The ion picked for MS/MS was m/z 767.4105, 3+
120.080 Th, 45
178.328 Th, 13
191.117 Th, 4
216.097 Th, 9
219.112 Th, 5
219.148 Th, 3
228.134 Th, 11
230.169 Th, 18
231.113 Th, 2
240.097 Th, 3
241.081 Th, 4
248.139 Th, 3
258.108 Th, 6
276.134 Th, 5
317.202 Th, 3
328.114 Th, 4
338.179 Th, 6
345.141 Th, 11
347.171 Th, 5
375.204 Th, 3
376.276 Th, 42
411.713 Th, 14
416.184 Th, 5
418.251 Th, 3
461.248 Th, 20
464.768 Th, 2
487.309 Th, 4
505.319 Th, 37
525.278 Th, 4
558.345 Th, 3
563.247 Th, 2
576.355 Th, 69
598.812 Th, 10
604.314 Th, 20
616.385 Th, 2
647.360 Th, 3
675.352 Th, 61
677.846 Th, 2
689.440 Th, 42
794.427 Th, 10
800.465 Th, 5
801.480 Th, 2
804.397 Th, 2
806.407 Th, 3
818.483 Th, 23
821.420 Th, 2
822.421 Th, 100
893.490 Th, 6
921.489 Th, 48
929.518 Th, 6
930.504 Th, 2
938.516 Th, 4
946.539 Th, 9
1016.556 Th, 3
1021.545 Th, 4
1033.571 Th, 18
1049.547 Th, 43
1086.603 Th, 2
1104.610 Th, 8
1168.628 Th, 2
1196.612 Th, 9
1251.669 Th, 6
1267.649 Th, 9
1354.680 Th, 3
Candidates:
- [TMT6plex]-STGEAFVQFASQEIAEK[TMT6plex] | 99%
PTMs: a TMT 6/10/11-plex tag on the N-terminus and a TMT 6/10/11-plex tag on K17
Precursor mass error: -0.2 ppm
Cleavages seen: 15 of 16
Neutral mass: 2299.210 Da
Assigned peaks:
- 376.28: y(1)
- 505.32: y(2)
- 576.36: y(3)
- 689.44: y(4)
- 818.48: y(5)
- 946.54: y(6)
- 1033.57: y(7)
- 1104.61: y(8)
- 1251.67: y(9)
- 317.20: b(1)
- 418.25: b(2)
- 604.31: b(4)
- 675.35: b(5)
- 822.42: b(6)
- 921.49: b(7)
- 1049.55: b(8)
- 1196.61: b(9)
- 1267.65: b(10)
- 1354.68: b(11)
- 487.31: y(2)-H2O
- 558.35: y(3)-H2O
- 800.47: y(5)-H2O
- 929.52: y(6)-NH3
- 464.77: y(6)-H2O^2+
- 1086.60: y(8)-H2O
- 647.36: a(5)
- 794.43: a(6)
- 893.49: a(7)
- 1021.55: a(8)
- 1168.63: a(9)
- 191.12: internal AF-CO
- 216.10: internal SQ
- 219.11: internal AF
- 228.13: internal VQ
- 240.10: internal QE-H2O
- 248.14: internal QF-CO
- 258.11: internal QE
- 276.13: internal QF
- 345.14: internal SQE
- 347.17: internal QFA
- 375.20: internal FVQ
- 120.08: F immonium
- 230.17: tag ion

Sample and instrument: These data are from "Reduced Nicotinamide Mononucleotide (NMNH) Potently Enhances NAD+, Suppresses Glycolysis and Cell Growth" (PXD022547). Sampled organism(s): Homo sapiens. Conditions of this sample: material: cultured cells. Enzymatic digestion was performed using trypsin. The peptide ions were fragmented by HCD; the mass spectrometer was Orbitrap Fusion Lumos.